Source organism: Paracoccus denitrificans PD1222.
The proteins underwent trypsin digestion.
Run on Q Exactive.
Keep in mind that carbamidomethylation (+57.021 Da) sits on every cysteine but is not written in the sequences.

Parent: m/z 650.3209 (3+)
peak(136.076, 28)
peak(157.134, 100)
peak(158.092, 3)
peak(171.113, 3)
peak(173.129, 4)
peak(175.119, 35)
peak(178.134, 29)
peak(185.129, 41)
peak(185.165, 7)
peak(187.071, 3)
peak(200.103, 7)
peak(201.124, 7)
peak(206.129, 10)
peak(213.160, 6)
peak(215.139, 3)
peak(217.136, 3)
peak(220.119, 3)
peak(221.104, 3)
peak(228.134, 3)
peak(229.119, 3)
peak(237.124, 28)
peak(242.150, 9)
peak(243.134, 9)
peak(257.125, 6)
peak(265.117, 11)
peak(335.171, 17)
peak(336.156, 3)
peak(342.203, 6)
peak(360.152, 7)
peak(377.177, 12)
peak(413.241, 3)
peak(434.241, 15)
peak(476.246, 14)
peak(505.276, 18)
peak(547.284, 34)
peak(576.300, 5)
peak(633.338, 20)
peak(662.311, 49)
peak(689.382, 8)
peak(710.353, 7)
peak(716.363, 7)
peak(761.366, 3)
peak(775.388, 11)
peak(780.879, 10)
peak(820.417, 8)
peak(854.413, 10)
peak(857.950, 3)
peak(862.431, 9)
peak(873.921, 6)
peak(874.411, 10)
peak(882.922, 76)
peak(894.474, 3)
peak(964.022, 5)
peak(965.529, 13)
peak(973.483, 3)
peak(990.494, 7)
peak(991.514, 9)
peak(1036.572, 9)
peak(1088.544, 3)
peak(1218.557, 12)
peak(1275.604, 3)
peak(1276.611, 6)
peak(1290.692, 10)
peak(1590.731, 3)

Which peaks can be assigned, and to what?
m/z 157.134: a2
m/z 158.092: y1-NH3
m/z 171.113: int LG
m/z 173.129: int SL-CO
m/z 175.119: y1
m/z 185.129: b2
m/z 187.071: int DA
m/z 201.124: int SL
m/z 229.119: int LD
m/z 242.150: b3
m/z 360.152: y3-NH3
m/z 377.177: y3
m/z 476.246: y4
m/z 547.284: y5
m/z 662.311: y6
m/z 716.363: y13++
m/z 775.388: y7
m/z 780.879: y14++
m/z 854.413: y15++
m/z 862.431: y8
m/z 873.921: y16-H2O++
m/z 874.411: y16-NH3++
m/z 882.922: y16++
m/z 973.483: b9
m/z 1275.604: y12

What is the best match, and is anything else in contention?
* ALGFERPMANSLDAVSDR - 99%

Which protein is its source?
Argininosuccinate lyase (argH, A1B3M0), residues 222 to 239.

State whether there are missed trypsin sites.
None present.

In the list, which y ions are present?
y1, y3, y4, y5, y6, y7, y8, y12, y13, y14, y15 and y16.